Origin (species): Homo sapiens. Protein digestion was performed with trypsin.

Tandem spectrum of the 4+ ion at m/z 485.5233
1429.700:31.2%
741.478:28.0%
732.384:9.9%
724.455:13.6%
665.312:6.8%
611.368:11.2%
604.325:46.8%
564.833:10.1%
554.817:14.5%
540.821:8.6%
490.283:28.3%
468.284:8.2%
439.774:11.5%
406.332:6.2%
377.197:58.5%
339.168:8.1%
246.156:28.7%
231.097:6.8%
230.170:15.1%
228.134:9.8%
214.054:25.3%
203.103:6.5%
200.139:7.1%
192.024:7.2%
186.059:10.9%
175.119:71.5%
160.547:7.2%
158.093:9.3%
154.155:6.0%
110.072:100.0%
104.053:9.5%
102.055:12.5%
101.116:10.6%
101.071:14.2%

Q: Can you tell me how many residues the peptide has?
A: Length: 14 residues.

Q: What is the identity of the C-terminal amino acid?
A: Arginine, written R.

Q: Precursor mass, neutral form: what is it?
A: 1938.064 Da, calculated as (m/z − 1.00728) × 4.

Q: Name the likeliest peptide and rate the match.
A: (tmt)-RELLHTEVQNLMAR, very strong, 99%

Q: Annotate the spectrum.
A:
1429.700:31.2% [n/a]
741.478:28.0% [b4]
732.384:9.9% [y6]
724.455:13.6% [b4-NH3]
665.312:6.8% [n/a]
611.368:11.2% [b3-NH3]
604.325:46.8% [y5]
564.833:10.1% [n/a]
554.817:14.5% [b7(2+)]
540.821:8.6% [n/a]
490.283:28.3% [y4]
468.284:8.2% [n/a]
439.774:11.5% [b5(2+)]
406.332:6.2% [n/a]
377.197:58.5% [y3]
339.168:8.1% [n/a]
246.156:28.7% [y2]
231.097:6.8% [int. TE]
230.170:15.1% [tag ion]
228.134:9.8% [int. VQ]
214.054:25.3% [n/a]
203.103:6.5% [int. TE-CO]
200.139:7.1% [int. VQ-CO]
192.024:7.2% [n/a]
186.059:10.9% [n/a]
175.119:71.5% [y1]
160.547:7.2% [n/a]
158.093:9.3% [y1-NH3]
154.155:6.0% [n/a]
110.072:100.0% [immonium H]
104.053:9.5% [immonium M]
102.055:12.5% [immonium E]
101.116:10.6% [n/a]
101.071:14.2% [immonium Q]

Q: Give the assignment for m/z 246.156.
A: That's y2 at m/z 246.156, in other words the last 2 residues (AR), charge 1+.

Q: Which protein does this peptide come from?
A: Serine/threonine-protein kinase ULK3 (ULK3, Q6PHR2), residues 423 to 436.

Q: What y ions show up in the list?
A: y1, y2, y3, y4, y5 and y6.